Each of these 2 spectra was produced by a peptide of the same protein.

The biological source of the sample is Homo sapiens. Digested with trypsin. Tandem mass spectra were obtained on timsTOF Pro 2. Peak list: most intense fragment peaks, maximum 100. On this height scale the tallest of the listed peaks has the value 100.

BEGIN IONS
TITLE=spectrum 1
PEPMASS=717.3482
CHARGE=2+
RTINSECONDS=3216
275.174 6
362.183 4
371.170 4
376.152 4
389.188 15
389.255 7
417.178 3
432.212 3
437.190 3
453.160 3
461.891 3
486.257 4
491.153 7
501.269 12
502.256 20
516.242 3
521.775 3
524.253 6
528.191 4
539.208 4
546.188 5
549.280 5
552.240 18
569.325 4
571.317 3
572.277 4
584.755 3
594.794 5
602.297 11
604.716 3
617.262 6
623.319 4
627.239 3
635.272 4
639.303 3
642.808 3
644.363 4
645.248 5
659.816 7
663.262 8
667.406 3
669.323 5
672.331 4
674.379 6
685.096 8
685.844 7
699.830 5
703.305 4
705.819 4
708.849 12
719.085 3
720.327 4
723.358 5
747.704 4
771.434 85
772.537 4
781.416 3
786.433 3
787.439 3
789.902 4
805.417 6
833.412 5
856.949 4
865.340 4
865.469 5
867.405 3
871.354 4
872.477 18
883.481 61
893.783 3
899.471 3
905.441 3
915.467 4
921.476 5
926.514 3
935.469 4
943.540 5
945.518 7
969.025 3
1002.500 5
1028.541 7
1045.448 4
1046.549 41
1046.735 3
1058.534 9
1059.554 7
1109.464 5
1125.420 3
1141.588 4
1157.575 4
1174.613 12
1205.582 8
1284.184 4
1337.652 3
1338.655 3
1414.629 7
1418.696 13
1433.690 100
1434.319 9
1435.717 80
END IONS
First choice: VEM(ox)DATPGIDLTR (0.99)
Annotated peaks:
389.255 → y3
674.379 → y6
771.434 → y7
872.477 → y8
1058.534 → y10
1205.582 → y11
376.152 → b3
663.262 → b6
1045.448 → b10
645.248 → b6-H2O
635.272 → a6
1433.690 → parent

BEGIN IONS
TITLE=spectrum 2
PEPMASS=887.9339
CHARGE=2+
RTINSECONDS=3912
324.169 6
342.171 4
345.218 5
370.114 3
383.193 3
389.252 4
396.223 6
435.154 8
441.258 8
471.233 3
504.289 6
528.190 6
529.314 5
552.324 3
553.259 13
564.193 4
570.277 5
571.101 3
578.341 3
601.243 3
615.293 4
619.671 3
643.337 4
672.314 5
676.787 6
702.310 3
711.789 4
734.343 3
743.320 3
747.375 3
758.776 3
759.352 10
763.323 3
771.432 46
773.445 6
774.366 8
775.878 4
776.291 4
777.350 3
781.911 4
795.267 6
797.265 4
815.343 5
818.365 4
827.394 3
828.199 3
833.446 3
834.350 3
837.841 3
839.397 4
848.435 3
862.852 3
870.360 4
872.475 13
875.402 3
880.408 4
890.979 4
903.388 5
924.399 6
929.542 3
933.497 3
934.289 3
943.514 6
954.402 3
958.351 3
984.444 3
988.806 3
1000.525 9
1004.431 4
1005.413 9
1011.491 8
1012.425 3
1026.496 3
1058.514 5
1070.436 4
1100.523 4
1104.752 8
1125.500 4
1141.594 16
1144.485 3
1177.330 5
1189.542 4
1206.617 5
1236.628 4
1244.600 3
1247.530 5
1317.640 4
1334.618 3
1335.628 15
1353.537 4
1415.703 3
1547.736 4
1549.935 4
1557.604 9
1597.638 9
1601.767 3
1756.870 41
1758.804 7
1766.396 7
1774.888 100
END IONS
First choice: QVNVEM(ox)DATPGIDLTR (0.99)
Annotated peaks:
389.252 → y3
771.432 → y7
872.475 → y8
943.514 → y9
1334.618 → y12
1547.736 → y14
774.366 → y14++
342.171 → b3
570.277 → b5
903.388 → b8
1004.431 → b9
1415.703 → y13-H2O
324.169 → b3-H2O
553.259 → b5-NH3

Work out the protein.
Keratin, type I cytoskeletal 13 (KRT13, P13646).

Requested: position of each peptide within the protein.
QVNVEMDATPGIDLTR (257-272), VEMDATPGIDLTR (260-272).

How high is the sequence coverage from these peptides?
Coverage 3% (16/458 residues).